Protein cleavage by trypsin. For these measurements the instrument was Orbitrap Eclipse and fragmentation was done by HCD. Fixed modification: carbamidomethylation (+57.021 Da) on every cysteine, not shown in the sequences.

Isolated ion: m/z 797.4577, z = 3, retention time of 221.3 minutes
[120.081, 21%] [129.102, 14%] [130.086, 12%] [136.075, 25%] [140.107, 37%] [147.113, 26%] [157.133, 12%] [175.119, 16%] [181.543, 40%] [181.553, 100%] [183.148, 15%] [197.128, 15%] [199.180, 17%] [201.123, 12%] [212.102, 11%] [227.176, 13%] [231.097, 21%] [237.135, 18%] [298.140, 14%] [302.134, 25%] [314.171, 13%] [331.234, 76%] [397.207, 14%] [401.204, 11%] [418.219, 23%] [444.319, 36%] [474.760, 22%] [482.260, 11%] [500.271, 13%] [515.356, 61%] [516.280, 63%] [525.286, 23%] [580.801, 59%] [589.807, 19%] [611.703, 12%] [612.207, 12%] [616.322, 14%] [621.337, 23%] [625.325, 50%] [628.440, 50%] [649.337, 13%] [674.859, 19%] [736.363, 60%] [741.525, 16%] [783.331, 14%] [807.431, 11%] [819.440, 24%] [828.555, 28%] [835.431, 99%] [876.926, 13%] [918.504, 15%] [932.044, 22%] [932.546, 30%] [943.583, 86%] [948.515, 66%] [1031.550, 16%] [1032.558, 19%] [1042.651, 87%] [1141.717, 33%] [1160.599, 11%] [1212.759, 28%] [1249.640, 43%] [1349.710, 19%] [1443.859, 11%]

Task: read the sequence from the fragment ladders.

The precursor, m/z 797.4577 with charge state 3+, has neutral mass 2389.351 Da.

The y ions, taken from the C-terminus, build up from water plus a proton (19.018):
y1 147.113: +128.095 = K
y ion 331.234: +184.121 = perhaps A + L/I (order unknown)
y ion 444.319: +113.085 = L/I
y ion 515.356: +71.037 = A
y ion 628.440: +113.084 = L/I
y ion 741.525: +113.085 = L/I
y ion 828.555: +87.030 = S
y ion 943.583: +115.028 = D
y ion 1042.651: +99.068 = V
y ion 1141.717: +99.066 = V
y ion 1212.759: +71.042 = A
Step from the last y ion to MH+: 1177.60 = a gap of unknown composition

b ladder (N-terminus first), start = proton (1.007):
b2 237.135: +236.128 = perhaps H + V (order unknown)
b ion 621.337: +384.202 = a gap of unknown composition
b ion 736.363: +115.026 = D
b ion 835.431: +99.068 = V
b ion 948.515: +113.084 = L/I
b ion 1249.640: +301.125 = perhaps D + W (order unknown)

Joining the ladders at b 948.515 and y 1212.759: 230.09 = perhaps E + T, or M + V (order unknown)

So far the sequence reads <236.128><384.202>DVL<230.09>AVVDSLLAL<184.121>K, with masses in place of the unread parts. Leu and Ile weigh the same, so both are written L.

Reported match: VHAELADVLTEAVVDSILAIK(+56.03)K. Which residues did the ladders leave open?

236.128 = VH (calculated 236.127)
384.202 = AELA (calculated 384.201)
230.09 = TE (calculated 230.090)
184.121 = K(+56.03) (calculated 184.121)
The whole peptide comes to 2389.347 Da, against 2389.351 measured.

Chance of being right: 90%
Peak identities: {"835.431": "b8+", "1042.651": "y9+", "943.583": "y8+", "331.234": "y2+", "948.515": "b9+", "516.280": "b10-H2O++", "515.356": "y4+", "736.363": "b7+", "580.801": "b11-H2O++", "628.440": "y5+", "625.325": "b12++", "1249.640": "b12+", "444.319": "y3+", "1141.717": "y10+", "1212.759": "y11+", "828.555": "y7+", "147.113": "y1+", "302.134": "int TEA", "525.286": "b10++", "621.337": "b6+", "418.219": "b8++", "474.760": "b9++", "231.097": "int TE", "674.859": "b13++", "589.807": "b11++", "1032.558": "b10-H2O+ M+1", "237.135": "b2+", "199.180": "int IL-CO", "1031.550": "b10-H2O+", "741.525": "y6+", "616.322": "b12-H2O++", "129.102": "y1-H2O+", "227.176": "int IL", "314.171": "int AEL", "130.086": "y1-NH3+", "201.123": "int SI", "807.431": "a8+", "401.204": "int TEAV", "1160.599": "b11-H2O+"}